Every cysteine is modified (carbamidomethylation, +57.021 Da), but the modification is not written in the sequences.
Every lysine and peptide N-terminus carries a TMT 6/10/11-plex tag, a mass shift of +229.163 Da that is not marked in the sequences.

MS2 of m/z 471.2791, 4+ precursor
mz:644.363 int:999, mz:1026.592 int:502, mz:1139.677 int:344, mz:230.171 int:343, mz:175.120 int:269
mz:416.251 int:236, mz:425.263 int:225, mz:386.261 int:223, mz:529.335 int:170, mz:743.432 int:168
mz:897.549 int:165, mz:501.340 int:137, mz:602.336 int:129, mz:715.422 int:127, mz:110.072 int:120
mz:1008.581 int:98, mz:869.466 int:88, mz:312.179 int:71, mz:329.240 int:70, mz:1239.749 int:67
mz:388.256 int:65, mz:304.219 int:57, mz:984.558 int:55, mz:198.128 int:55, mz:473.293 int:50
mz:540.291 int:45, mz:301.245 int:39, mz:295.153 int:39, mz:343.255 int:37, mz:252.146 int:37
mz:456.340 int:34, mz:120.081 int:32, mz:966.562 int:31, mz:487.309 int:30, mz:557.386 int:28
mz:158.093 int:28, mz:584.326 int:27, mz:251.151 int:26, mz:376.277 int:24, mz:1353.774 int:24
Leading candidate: WLDVIEKDLHR [99%]
Modifications: only the fixed ones
Monoisotopic mass: 1881.0878 Da
Mass error: -0.3 ppm
Share of listed intensity explained: 83%
Protein: TBC1 domain family member 10B (TBC1D10B, Q4KMP7)
Precursor neutral mass: 1881.087 Da
Stretches of unproven order: none
Annotated peaks:
110.072: Imm-H
158.093: y1-NH3
175.120: y1
230.171: intact tag
251.151: int LH
295.153: y2-NH3
312.179: y2
388.256: a1
416.251: b1
425.263: y3
473.293: int KD
487.309: int EK
501.340: a2
529.335: b2
540.291: y4
584.326: int EKD-H2O
602.336: int EKD
644.363: b3
715.422: int IEKD
743.432: b4
897.549: y5
1008.581: y6-H2O
1026.592: y6
1139.677: y7
1353.774: y9

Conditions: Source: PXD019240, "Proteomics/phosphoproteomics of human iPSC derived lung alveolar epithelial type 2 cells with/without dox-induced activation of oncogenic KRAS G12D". The biological source of the sample is Homo sapiens. Proteins were cut into peptides with trypsin. Mass spectrometer used: Q Exactive HF-X. Fragments with a clear isotope pattern were recalculated as singly charged ions.